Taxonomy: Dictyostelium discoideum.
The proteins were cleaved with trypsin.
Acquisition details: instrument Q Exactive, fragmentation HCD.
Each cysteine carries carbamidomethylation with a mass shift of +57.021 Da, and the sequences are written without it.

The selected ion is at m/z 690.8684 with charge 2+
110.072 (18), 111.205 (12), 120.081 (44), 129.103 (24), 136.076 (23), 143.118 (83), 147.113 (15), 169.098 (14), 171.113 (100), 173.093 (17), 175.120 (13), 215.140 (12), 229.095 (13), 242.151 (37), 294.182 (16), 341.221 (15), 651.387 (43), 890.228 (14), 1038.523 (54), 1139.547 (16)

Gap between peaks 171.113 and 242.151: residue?
They sit 71.038 apart, and that matches alanine (A) (residue mass 71.037).

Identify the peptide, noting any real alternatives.
1) GLATGENSPIFFK (99%)

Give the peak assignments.
171.113 (b2); 143.118 (a2); 1038.523 (y9); 120.081 (imm F); 651.387 (y5); 242.151 (b3); 129.103 (y1-H2O); 173.093 (internal AT); 294.182 (y2); 147.113 (y1)